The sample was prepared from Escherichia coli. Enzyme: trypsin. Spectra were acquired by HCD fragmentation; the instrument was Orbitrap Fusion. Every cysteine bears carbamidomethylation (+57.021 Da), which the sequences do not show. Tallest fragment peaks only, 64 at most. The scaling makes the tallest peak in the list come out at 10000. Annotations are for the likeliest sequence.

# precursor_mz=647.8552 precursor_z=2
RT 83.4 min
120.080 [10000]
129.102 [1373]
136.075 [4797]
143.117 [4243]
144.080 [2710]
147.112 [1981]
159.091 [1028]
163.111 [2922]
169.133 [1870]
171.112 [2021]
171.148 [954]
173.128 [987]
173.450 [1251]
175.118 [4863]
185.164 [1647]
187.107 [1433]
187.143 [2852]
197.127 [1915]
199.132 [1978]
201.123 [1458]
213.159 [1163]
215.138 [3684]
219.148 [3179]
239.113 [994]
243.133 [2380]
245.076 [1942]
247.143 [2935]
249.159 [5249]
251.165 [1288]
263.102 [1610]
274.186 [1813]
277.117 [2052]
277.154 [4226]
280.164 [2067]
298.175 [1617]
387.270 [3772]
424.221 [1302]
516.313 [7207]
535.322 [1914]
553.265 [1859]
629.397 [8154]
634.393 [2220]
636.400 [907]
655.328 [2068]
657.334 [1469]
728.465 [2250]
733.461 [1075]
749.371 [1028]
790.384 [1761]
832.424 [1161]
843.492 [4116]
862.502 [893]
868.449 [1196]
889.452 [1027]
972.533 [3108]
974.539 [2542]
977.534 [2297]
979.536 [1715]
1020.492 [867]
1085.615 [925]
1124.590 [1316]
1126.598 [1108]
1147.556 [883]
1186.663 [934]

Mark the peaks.
120.080 immonium F; 129.102 y1-H2O; 143.117 a2; 147.112 y1; 171.112 b2; 535.322 y5; 634.393 y6; 733.461 y7; 862.502 y8; 977.534 y9; 1124.590 y10

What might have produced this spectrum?
GLFDEVVGAFLK
Match probability: 0.99